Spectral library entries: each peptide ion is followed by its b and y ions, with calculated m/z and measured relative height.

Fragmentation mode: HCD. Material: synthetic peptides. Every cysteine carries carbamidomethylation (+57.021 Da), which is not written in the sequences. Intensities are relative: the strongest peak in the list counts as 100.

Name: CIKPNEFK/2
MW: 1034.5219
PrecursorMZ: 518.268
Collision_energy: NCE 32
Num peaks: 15
147.113 40 y1+
274.122 35 b2+
294.181 60 y2+
371.681 6 b6++
381.711 9 y6++
402.217 6 b3+
423.224 4 y3+
438.253 3 y7++
537.267 8 y4+
613.313 3 b5+
634.320 100 y5+
742.355 40 b6+
762.414 76 y6+
875.499 6 y7+
889.424 13 b7+

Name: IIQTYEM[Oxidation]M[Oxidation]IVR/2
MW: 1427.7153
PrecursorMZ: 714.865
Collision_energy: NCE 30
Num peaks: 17
175.119 47 y1+
227.175 57 b2+
274.187 28 y2+
355.234 40 b3+
387.271 10 y3+
456.282 13 b4+
487.228 14 y7++
534.307 16 y4+
537.752 2 y8++
601.781 14 y9++
658.323 7 y10++
681.342 33 y5+
748.388 2 b6+
810.385 45 y6+
973.448 56 y7+
1074.496 100 y8+
1202.554 47 y9+

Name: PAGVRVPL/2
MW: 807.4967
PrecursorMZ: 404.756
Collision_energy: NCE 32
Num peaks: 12
169.097 10 b2+
226.119 3 b3+
229.155 13 y2+
241.148 3 b5++
290.682 2 b6++
328.223 1 y3+
481.288 6 b5+
484.324 5 y4+
580.357 4 b6+
583.393 3 y5+
640.414 59 y6+
711.451 100 y7+

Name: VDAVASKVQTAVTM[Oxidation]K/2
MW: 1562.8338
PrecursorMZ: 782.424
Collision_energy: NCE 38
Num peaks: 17
147.113 18 y1+
215.103 66 b2+
286.140 100 b3+
294.148 17 y2+
385.208 16 b4+
395.196 21 y3+
456.245 3 b5+
494.264 3 y4+
565.301 6 y5+
666.349 5 y6+
671.372 6 b7+
770.441 7 b8+
794.408 6 y7+
893.476 8 y8+
1070.584 3 b11+
1108.603 7 y10+
1179.640 5 y11+

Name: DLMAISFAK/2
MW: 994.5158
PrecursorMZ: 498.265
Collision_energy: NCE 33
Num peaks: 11
147.113 20 y1+
218.150 22 y2+
229.118 60 b2+
360.159 13 b3+
365.218 23 y3+
384.210 3 y7++
431.196 5 b4+
452.250 50 y4+
565.334 46 y5+
636.372 100 y6+
767.412 93 y7+

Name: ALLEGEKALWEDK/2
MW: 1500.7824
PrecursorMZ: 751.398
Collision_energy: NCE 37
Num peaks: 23
147.113 34 y1+
185.128 100 b2+
262.140 64 y2+
298.213 21 b3+
371.211 8 b7++
391.182 19 y3+
427.255 3 b4+
538.275 6 y9++
577.262 49 y4+
602.796 7 y10++
613.319 4 b6+
659.338 13 y11++
690.346 29 y5+
715.880 2 y12++
741.414 14 b7+
761.383 34 y6+
812.451 16 b8+
889.478 22 y7+
925.535 6 b9+
1018.520 5 y8+
1075.542 32 y9+
1204.584 25 y10+
1317.668 11 y11+

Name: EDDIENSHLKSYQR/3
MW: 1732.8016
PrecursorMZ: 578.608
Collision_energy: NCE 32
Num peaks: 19
175.119 7 y1+
245.077 3 b2+
303.178 2 y2+
341.188 2 y5++
360.104 5 b3+
397.730 2 y6++
466.259 17 y7++
509.775 19 y8++
553.273 27 y4+
566.797 42 y9++
631.318 100 y10++
681.368 26 y5+
687.860 24 y11++
745.373 28 y12++
794.452 18 y6+
802.887 12 y13++
931.511 6 y7+
1018.543 3 y8+
1132.586 2 y9+

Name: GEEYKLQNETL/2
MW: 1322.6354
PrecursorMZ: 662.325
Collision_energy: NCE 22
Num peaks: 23
132.102 13 y1+
187.071 44 b2+
233.150 87 y2+
316.114 26 b3+
362.192 8 y3+
476.235 26 y4+
479.177 17 b4+
481.733 4 b8++
546.254 50 b9++
569.293 12 y9++
596.778 100 b10++
604.294 11 y5+
607.272 12 b5+
633.814 1 y10++
717.378 15 y6+
720.356 21 b6+
845.473 21 y7+
848.415 60 b7+
962.458 20 b8+
1008.536 27 y8+
1091.500 80 b9+
1137.579 18 y9+
1192.548 15 b10+